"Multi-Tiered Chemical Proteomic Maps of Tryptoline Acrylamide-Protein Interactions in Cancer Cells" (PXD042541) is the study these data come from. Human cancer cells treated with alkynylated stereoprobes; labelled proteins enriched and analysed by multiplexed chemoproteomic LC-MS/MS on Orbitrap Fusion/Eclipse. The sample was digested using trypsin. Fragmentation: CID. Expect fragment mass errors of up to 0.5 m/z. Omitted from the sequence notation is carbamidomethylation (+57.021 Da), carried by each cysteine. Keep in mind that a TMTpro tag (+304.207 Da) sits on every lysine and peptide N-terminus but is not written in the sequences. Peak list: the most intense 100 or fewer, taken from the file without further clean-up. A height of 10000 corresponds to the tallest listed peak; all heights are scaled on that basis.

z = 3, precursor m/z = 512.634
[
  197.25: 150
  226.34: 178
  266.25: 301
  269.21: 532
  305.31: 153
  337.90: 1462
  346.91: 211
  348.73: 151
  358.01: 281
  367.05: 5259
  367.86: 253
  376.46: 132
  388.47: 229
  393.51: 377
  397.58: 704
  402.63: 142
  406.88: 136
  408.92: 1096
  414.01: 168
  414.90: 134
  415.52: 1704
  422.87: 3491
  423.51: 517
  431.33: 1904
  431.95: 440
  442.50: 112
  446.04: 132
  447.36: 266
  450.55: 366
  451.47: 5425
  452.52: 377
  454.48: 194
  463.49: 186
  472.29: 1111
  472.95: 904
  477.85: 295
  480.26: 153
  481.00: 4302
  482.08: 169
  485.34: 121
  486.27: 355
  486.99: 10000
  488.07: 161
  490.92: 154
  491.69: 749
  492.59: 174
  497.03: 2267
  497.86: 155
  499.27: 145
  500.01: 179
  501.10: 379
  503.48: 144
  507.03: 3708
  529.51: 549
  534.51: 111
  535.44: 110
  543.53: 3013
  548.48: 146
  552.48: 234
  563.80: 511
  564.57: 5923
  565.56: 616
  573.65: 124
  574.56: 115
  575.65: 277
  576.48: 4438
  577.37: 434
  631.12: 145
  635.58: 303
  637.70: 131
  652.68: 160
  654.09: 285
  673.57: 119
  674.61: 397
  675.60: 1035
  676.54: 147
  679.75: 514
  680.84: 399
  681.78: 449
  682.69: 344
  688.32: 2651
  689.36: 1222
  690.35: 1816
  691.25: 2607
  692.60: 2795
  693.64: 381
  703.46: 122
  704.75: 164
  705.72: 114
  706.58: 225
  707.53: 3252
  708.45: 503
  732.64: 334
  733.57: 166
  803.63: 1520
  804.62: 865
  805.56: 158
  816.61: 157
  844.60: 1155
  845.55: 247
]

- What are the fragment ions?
  346.91: y3++, 415.52: y4++, 422.87: b5++, 447.36: b2, 451.47: y1, 452.52: y1 isotope, 481.00: y5++, 486.99: b6++, 507.03: prec-H2O+++, 543.53: b7++, 564.57: y2, 565.56: y2 isotope, 576.48: b3, 577.37: b3 isotope, 674.61: y3-H2O, 675.60: y3-NH3, 676.54: y3-NH3 isotope, 692.60: y3, 693.64: y3 isotope, 707.53: b4, 708.45: b4 isotope, 844.60: b5, 845.55: b5 isotope

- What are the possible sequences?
  AAEMHQLK [very strong, 99%]

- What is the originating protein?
  Solute carrier organic anion transporter family member 4A1 (SLCO4A1, Q96BD0), residues 346 to 353.

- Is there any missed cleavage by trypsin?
  Zero.

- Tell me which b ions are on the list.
  b2, b3, b4, b5, b6 and b7.

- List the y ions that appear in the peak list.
  y1, y2, y3, y4 and y5.